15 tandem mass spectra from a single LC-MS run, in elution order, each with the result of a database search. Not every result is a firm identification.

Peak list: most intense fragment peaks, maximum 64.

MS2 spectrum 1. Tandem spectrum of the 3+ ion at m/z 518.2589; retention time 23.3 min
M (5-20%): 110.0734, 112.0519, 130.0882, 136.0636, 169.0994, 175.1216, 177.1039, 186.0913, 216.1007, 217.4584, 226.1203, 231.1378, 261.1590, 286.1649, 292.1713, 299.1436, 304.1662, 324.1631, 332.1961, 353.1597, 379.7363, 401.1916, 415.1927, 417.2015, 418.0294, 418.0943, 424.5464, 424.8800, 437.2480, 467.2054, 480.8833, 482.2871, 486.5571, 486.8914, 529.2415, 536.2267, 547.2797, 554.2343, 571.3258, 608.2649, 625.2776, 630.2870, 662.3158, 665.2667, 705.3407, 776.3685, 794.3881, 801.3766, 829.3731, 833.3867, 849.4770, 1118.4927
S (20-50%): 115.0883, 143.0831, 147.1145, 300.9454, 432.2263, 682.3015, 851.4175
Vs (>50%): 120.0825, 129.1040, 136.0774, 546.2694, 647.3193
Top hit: AAYKVDQNDNTANK as its M+1 isotope 98%
PTMs: none
Bond coverage: 7 of 13
Protein: dextransucrase (KIJ07_01180, A0ABS7V231)
Explained peaks: 115.0883 is a2+, 129.1040 is y1-H2O+, 130.0882 is y1-NH3+, 136.0774 is imm Y, 143.0831 is b2+, 147.1145 is y1+, 261.1590 is y2+, 332.1961 is y3+, 547.2797 is y5+, 662.3158 is y6+, 705.3407 is y12++, 776.3685 is y7+

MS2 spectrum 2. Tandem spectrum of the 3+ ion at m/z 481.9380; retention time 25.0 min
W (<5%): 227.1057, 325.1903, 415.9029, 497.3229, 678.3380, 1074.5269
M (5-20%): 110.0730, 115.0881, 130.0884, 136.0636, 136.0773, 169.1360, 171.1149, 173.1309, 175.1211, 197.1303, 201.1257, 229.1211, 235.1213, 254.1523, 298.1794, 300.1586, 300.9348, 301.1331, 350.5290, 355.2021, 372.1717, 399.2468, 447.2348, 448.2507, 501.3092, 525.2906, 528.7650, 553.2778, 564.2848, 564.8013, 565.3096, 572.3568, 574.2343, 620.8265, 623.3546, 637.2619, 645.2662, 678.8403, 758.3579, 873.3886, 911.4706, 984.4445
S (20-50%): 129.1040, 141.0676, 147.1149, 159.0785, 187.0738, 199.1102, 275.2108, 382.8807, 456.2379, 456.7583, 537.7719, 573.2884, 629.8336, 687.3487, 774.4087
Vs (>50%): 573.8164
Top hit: LALAFTVYYPER as its M+1 isotope 30%
Explained peaks: 136.0773 is imm Y, 175.1211 is y1+, 528.7650 is y8-H2O++, 537.7719 is y8++, 564.2848 is y4+, 573.2884 is y9++, 620.8265 is y10-H2O++, 629.8336 is y10++, 1074.5269 is y8+

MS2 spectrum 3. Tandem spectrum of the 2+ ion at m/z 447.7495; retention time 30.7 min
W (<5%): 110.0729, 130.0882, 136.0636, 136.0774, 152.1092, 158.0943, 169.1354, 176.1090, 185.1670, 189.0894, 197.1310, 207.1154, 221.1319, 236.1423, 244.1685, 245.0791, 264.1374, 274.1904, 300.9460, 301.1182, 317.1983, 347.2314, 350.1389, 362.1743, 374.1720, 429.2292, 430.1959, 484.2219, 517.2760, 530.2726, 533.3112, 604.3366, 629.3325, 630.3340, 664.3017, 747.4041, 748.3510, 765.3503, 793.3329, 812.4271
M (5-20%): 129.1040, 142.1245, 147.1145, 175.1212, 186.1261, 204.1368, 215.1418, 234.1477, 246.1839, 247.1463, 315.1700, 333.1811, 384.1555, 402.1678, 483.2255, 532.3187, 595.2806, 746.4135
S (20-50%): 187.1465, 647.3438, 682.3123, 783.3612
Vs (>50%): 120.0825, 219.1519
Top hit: FVDANTVK as its M+1 isotope 99%
PTMs: none
Bond coverage: 6 of 7
Explained peaks: 120.0825 is imm F, 129.1040 is y1-H2O+, 130.0882 is y1-NH3+, 147.1145 is y1+, 219.1519 is a2+, 246.1839 is y2+, 247.1463 is b2+, 301.1182 is int(DAN), 315.1700 is y6-H2O++, 347.2314 is y3+, 362.1743 is b3+, 402.1678 is int(DANT), 532.3187 is y5+, 629.3325 is y6-H2O+, 630.3340 is y6-H2O+ isotope, 647.3438 is y6+, 746.4135 is y7+

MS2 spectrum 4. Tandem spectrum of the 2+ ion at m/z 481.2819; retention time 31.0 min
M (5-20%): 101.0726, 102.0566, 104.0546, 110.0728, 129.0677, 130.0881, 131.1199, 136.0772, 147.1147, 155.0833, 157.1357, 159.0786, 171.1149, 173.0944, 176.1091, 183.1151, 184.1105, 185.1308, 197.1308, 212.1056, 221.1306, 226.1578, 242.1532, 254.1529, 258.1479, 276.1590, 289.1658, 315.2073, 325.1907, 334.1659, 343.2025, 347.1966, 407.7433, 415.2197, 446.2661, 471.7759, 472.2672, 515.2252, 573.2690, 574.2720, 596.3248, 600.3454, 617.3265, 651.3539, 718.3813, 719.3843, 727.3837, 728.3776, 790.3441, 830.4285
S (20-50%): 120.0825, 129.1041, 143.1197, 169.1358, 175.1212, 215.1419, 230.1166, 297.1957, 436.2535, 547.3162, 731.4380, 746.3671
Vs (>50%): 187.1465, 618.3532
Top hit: AGTIATVAEK as its M+1 isotope 99%
PTMs: none
Bond coverage: 8 of 9
Explained peaks: 101.0726 is a2+, 102.0566 is imm E, 129.0677 is b2+, 129.1041 is y1-H2O+, 130.0881 is y1-NH3+, 147.1147 is y1+, 212.1056 is b3-H2O+, 230.1166 is b3+, 258.1479 is y2-H2O+, 276.1590 is y2+, 315.2073 is a4+, 325.1907 is b4-H2O+, 343.2025 is b4+, 347.1966 is y3+, 407.7433 is y8-H2O++, 436.2535 is y9-H2O++, 446.2661 is y4+, 471.7759 is prec-H2O++, 472.2672 is prec-NH3++, 547.3162 is y5+, 600.3454 is y6-H2O+, 618.3532 is y6+, 731.4380 is y7+

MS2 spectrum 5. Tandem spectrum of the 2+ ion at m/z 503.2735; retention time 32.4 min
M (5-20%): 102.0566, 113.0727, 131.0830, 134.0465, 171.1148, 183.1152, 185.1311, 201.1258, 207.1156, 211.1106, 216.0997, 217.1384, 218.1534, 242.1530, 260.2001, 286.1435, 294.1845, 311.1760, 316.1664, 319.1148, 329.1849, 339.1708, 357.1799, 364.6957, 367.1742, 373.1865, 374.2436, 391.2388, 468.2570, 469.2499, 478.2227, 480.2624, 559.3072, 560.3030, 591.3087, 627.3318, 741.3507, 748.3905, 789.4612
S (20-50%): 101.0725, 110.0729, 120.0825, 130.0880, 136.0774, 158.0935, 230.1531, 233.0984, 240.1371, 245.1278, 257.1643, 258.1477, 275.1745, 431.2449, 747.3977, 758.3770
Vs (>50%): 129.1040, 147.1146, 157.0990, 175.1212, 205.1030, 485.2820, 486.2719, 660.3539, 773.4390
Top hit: TMITQHFK 90%
PTMs: none
Mass error: +21.0 ppm
Bond coverage: 6 of 7
Cleavage: one end was not made by the enzyme
Explained peaks: 101.0725 is imm Q, 110.0729 is imm H, 120.0825 is imm F, 129.1040 is y1-H2O+, 130.0880 is y1-NH3+, 147.1146 is y1+, 205.1030 is a2+, 233.0984 is b2+, 294.1845 is y2+, 367.1742 is int(TQH), 431.2449 is y3+, 480.2624 is int(ITQH), 559.3072 is y4+, 660.3539 is y5+, 773.4390 is y6+

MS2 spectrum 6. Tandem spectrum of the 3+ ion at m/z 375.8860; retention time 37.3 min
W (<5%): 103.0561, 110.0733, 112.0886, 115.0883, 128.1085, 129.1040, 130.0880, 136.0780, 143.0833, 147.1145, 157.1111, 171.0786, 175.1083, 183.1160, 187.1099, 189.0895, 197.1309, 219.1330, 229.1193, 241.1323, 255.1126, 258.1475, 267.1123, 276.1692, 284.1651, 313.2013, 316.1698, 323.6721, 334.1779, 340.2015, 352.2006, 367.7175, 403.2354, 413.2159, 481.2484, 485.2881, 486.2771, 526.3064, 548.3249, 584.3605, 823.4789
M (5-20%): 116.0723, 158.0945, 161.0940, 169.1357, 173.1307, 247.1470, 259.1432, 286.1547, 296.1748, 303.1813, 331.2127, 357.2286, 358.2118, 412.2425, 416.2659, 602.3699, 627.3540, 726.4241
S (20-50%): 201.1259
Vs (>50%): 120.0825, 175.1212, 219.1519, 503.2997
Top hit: TSLPVTLHEK as its M+1 isotope 99%
PTMs: none
Bond coverage: 7 of 9
Protein: 23S rRNA (Uracil(1939)-C(5))-methyltransferase RlmD (rlmD, A0A9Q3XTB7)
Explained peaks: 110.0733 is imm H, 129.1040 is y1-H2O+, 130.0880 is y1-NH3+, 147.1145 is y1+, 161.0940 is a2+, 171.0786 is b2-H2O+, 189.0895 is b2+, 258.1475 is y2-H2O+, 284.1651 is b3-H2O+, 352.2006 is int(TLH), 403.2354 is y7-H2O++, 412.2425 is y7++, 413.2159 is y3+, 481.2484 is int(TLHE), 503.2997 is y9-H2O++, 526.3064 is y4+, 548.3249 is int(PVTLH), 627.3540 is y5+, 726.4241 is y6+, 823.4789 is y7+

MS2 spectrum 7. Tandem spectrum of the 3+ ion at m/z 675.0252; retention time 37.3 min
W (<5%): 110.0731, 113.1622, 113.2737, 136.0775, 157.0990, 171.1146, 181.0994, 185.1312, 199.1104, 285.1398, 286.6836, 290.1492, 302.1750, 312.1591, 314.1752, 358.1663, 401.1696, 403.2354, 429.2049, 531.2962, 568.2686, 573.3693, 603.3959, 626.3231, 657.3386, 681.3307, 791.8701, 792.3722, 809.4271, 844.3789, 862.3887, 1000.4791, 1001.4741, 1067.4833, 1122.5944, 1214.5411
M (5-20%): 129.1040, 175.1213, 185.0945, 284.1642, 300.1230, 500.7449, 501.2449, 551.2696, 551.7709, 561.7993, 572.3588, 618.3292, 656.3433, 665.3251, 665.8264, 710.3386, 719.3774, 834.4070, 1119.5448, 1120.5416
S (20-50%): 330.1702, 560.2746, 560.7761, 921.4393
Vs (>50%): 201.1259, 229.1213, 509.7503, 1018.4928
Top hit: KIVVYPNAGDDYDPATKR as its M+1 isotope 50%
Explained peaks: 136.0775 is imm Y, 175.1213 is y1+, 286.6836 is y5++, 572.3588 is y5+, 603.3959 is b5+, 710.3386 is y13++, 791.8701 is y14++, 792.3722 is y14++ isotope

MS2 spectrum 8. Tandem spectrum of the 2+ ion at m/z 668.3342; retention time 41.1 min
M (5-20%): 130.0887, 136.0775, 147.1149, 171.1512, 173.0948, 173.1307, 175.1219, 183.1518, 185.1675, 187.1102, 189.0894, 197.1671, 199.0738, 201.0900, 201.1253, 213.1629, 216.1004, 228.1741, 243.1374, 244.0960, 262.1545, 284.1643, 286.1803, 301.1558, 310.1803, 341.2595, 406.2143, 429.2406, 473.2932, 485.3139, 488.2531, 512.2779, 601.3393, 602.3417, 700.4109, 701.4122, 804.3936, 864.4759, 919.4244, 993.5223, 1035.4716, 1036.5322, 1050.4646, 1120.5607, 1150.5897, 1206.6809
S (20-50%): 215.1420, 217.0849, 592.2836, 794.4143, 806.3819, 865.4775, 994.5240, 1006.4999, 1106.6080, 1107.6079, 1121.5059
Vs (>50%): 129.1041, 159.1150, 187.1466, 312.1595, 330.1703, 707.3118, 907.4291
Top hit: DTLVTVN[Deamidated]GEQMK 99%
PTMs: deamidation on N7
Mass error: +11.3 ppm
Bond coverage: 8 of 11
Explained peaks: 129.1041 is y1-H2O+, 130.0887 is y1-NH3+, 147.1149 is y1+, 189.0894 is a2+, 199.0738 is b2-H2O+, 217.0849 is b2+, 312.1595 is b3-H2O+, 330.1703 is b3+, 406.2143 is y3+, 429.2406 is b4+, 512.2779 is b5-H2O+, 592.2836 is y5+, 707.3118 is y6+, 806.3819 is y7+, 907.4291 is y8+, 1006.4999 is y9+

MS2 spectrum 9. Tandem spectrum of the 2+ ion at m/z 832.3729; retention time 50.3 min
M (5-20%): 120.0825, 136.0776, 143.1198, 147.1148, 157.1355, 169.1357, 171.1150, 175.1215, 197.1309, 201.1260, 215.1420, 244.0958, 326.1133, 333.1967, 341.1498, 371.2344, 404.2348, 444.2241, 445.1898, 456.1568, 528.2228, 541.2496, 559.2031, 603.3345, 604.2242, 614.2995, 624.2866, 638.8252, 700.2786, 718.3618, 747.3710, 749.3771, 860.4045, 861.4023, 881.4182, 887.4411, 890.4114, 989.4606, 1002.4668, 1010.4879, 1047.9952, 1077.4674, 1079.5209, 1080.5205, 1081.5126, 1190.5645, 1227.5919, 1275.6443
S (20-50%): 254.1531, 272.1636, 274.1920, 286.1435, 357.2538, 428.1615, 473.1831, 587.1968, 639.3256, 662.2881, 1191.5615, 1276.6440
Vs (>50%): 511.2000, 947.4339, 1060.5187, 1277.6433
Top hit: N[Ammonia-loss]GGNFMIGGDDAQAWK 35% or NGGN[Ammonia-loss]FMIGGDDAQAWK 35%
Explained peaks (first sequence): 120.0825 is imm F, 147.1148 is y1+, 326.1133 is b4+, 333.1967 is y2+, 404.2348 is y3+, 445.1898 is a5+, 456.1568 is b5-NH3+, 473.1831 is b5+, 587.1968 is b6-NH3+, 603.3345 is y5+, 604.2242 is b6+, 700.2786 is b7-NH3+, 718.3618 is y6+, 890.4114 is y8+, 947.4339 is y9+, 1060.5187 is y10+, 1191.5615 is y11+

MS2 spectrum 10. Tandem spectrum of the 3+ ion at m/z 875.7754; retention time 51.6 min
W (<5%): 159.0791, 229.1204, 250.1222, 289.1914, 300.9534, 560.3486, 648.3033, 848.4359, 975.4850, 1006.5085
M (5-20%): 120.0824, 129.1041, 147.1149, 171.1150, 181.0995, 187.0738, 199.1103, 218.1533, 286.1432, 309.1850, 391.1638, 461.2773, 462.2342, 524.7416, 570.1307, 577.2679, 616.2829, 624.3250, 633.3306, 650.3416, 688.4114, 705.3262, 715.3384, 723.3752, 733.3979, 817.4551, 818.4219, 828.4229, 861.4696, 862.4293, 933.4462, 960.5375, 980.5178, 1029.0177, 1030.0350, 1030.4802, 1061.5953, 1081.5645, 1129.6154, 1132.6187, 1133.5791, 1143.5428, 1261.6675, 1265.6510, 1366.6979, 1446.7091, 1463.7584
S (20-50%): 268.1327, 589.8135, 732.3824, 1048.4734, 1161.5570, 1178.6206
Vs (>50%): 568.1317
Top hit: DAFKDAGIDDLPTSPTYEQVTAAAK as its M+1 isotope 99%
PTMs: none
Bond coverage: 21 of 24
Explained peaks: 120.0824 is imm F, 129.1041 is y1-H2O+, 147.1149 is y1+, 159.0791 is a2+, 171.1150 is int(GI), 181.0995 is int(PT-H2O), 187.0738 is b2+, 199.1103 is int(PT), 218.1533 is y2+, 229.1204 is int(ID), 286.1432 is int(GID), 289.1914 is y3+, 461.2773 is y5+, 462.2342 is b4+, 524.7416 is b10++, 560.3486 is y6+, 577.2679 is b5+, 589.8135 is y11++, 624.3250 is y12-H2O++, 633.3306 is y12++, 648.3033 is b6+, 688.4114 is y7+, 705.3262 is b7+, 715.3384 is b14-NH3++, 723.3752 is y14-H2O++, 732.3824 is y14++, 817.4551 is y8+, 818.4219 is b8+, 933.4462 is b9+, 980.5178 is y9+, 1048.4734 is b10+, 1081.5645 is y10+, 1143.5428 is b11-H2O+, 1161.5570 is b11+, 1178.6206 is y11+, 1265.6510 is y12+, 1366.6979 is y13+, 1446.7091 is b14+, 1463.7584 is y14+

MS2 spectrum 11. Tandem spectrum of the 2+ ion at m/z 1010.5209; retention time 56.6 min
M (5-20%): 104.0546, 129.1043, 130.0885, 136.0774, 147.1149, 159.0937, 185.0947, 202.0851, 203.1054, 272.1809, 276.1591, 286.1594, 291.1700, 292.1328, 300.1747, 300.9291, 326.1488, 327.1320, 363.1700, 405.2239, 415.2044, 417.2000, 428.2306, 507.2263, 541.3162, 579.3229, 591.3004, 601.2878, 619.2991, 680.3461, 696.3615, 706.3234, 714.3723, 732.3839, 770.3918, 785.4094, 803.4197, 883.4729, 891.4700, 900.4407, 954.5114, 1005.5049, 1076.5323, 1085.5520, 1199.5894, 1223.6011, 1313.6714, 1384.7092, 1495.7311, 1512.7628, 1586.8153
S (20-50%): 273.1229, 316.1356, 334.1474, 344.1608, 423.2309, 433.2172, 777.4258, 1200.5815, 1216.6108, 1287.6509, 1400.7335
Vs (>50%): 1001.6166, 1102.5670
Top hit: TTMVWLANPNNPTGVFEK as its M+1 isotope 99%
PTMs: none
Bond coverage: 14 of 17
Protein: Histidinol-phosphate aminotransferase (hisC, A0A9Q3XU29)
Explained peaks: 104.0546 is imm M, 129.1043 is y1-H2O+, 130.0885 is y1-NH3+, 147.1149 is y1+, 159.0937 is imm W, 185.0947 is b2-H2O+, 203.1054 is b2+, 272.1809 is int(WL-CO), 276.1591 is y2+, 286.1594 is int(VW), 300.1747 is int(WL), 316.1356 is b3-H2O+, 326.1488 is int(NPN), 334.1474 is b3+, 405.2239 is a4+, 415.2044 is b4-H2O+, 417.2000 is int(MVW), 423.2309 is y3+, 433.2172 is b4+, 579.3229 is y5+, 591.3004 is a5+, 601.2878 is b5-H2O+, 619.2991 is b5+, 714.3723 is b6-H2O+, 732.3839 is b6+, 777.4258 is y7+, 785.4094 is b7-H2O+, 803.4197 is b7+, 891.4700 is y8+, 900.4407 is b8-NH3+, 1005.5049 is y9+, 1102.5670 is y10+, 1199.5894 is y11-NH3+, 1216.6108 is y11+, 1287.6509 is y12+, 1400.7335 is y13+, 1586.8153 is y14+

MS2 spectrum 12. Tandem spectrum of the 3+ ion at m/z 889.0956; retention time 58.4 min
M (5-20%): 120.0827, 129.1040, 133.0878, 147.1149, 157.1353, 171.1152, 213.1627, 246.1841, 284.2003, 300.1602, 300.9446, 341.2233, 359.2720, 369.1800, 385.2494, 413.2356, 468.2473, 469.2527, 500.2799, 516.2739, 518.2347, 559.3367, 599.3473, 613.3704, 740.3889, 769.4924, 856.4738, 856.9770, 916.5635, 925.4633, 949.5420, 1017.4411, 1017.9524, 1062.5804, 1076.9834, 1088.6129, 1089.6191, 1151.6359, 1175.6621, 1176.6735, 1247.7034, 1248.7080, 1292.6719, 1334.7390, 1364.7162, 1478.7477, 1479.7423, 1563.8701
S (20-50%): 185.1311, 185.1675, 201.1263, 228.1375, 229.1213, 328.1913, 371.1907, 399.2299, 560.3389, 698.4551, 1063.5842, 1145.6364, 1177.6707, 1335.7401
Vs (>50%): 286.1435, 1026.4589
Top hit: DIGLLTPPDFSFSDTEENHSTKDV as its M+1 isotope 60%
Explained peaks: 120.0827 is imm F, 201.1263 is a2+, 229.1213 is b2+, 284.2003 is int(IGL), 286.1435 is b3+, 385.2494 is int(GLLT), 399.2299 is b4+, 1017.9524 is y18-NH3++, 1026.4589 is y18++, 1076.9834 is y19++

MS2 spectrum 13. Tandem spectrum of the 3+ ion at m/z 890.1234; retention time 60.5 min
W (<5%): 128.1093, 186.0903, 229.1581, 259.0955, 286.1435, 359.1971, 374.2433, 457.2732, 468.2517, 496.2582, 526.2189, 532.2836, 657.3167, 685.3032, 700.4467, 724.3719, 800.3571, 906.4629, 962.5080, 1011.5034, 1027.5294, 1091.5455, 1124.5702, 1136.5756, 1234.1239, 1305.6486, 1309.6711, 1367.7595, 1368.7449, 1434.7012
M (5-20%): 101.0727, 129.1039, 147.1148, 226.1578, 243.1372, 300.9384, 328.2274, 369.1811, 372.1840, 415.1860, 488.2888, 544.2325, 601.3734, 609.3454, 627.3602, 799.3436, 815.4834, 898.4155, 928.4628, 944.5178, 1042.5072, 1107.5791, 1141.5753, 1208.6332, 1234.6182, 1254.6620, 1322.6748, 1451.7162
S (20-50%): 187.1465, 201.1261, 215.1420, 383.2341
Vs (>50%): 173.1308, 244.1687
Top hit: TVN[Deamidated]GLEEIEEGQLLVNGFDLHDPK as its M+1 isotope 90%
PTMs: deamidation on N3
Bond coverage: 14 of 23
Explained peaks: 101.0727 is imm Q, 129.1039 is y1-H2O+, 147.1148 is y1+, 173.1308 is a2+, 186.0903 is int(GQ), 201.1261 is b2+, 215.1420 is int(LE-CO), 226.1578 is y2-H2O+, 243.1372 is int(LE), 244.1687 is y2+, 259.0955 is int(EE), 286.1435 is int(N[Deamidated]GL), 359.1971 is y3+, 372.1840 is int(LEE), 415.1860 is int(N[Deamidated]GLE), 468.2517 is b5-H2O+, 496.2582 is y4+, 609.3454 is y5+, 724.3719 is y6+, 928.4628 is y8+, 962.5080 is y17++, 1042.5072 is y9+, 1091.5455 is y19++, 1141.5753 is y10+, 1234.1239 is y22++, 1234.6182 is y22++ isotope, 1254.6620 is y11+, 1367.7595 is y12+

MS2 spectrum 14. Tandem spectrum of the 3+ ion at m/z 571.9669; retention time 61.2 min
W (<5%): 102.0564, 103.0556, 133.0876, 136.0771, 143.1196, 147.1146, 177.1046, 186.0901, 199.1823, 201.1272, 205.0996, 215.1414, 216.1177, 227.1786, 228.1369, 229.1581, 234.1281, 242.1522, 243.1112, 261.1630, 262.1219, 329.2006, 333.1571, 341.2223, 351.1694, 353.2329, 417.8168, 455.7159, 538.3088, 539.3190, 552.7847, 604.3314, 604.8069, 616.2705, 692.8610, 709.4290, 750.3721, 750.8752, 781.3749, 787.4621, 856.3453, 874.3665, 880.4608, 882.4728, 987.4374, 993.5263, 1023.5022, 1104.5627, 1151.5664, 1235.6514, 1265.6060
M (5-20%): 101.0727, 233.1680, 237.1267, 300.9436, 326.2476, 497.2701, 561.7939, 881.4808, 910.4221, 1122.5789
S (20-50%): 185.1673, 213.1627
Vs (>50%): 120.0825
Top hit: LVIVQSSIEEIQGGFA, carrying an aluminium ion in place of three protons (+23.958 Da) at an undetermined site 90%
Explained peaks: 101.0727 is imm Q, 102.0564 is imm E, 120.0825 is imm F, 177.1046 is int(GF-CO), 185.1673 is a2+, 186.0901 is int(QG), 201.1272 is int(SI), 205.0996 is int(GF), 213.1627 is b2+, 228.1369 is int(VQ), 237.1267 is y2+, 242.1522 is int(IQ), 243.1112 is int(QGG), 262.1219 is int(GGF), 326.2476 is b3+, 333.1571 is y4-H2O+, 341.2223 is int(IVQ), 351.1694 is y4+, 709.4290 is b7-H2O+, 856.3453 is y8-H2O+, 874.3665 is y8+, 987.4374 is y9+, 993.5263 is b9+, 1104.5627 is b10-H2O+, 1122.5789 is b10+, 1235.6514 is b11+

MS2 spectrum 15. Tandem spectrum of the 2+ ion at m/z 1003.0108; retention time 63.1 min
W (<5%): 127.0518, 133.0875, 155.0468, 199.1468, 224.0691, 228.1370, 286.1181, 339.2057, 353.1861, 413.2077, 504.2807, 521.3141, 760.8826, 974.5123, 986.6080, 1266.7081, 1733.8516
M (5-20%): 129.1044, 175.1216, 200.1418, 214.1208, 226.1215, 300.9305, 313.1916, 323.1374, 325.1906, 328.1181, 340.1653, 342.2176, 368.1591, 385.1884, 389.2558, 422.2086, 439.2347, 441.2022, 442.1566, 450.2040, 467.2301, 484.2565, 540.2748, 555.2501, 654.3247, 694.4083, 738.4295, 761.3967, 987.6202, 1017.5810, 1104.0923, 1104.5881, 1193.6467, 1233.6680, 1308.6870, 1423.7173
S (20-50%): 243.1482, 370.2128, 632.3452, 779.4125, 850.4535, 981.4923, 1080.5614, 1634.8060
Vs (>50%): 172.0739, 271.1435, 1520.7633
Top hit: GNVVNPDDIVMAFGADTLR as its M+1 isotope 99%
PTMs: none
Bond coverage: 15 of 18
Protein: Leucine--tRNA ligase (leuS, A0ABP2AZG6)
Explained peaks: 155.0468 is b2-NH3+, 172.0739 is b2+, 175.1216 is y1+, 199.1468 is int(VV), 214.1208 is int(NV), 243.1482 is a3+, 271.1435 is b3+, 313.1916 is int(NVV), 328.1181 is int(PDD), 342.2176 is a4+, 353.1861 is b4-NH3+, 370.2128 is b4+, 389.2558 is y3+, 441.2022 is int(PDDI), 467.2301 is b5-NH3+, 484.2565 is b5+, 504.2807 is y4+, 540.2748 is int(PDDIV), 632.3452 is y6+, 760.8826 is y14++, 761.3967 is y7-H2O+, 779.4125 is y7+, 850.4535 is y8+, 981.4923 is y9+, 1080.5614 is y10+, 1193.6467 is y11+, 1308.6870 is y12+, 1423.7173 is y13+, 1520.7633 is y14+, 1634.8060 is y15+

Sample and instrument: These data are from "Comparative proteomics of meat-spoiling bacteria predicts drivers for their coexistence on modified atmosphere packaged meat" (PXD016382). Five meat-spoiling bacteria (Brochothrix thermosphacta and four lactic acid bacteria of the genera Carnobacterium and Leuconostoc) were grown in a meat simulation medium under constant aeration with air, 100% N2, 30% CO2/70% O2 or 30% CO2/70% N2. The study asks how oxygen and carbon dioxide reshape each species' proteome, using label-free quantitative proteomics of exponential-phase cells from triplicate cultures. Conditions of this sample: material: bacterial cells; medium: meat simulation medium; time: exponential growth phase. The peptides result from digestion with trypsin. Mass spectrometer Q Exactive HF-X, fragmentation HCD.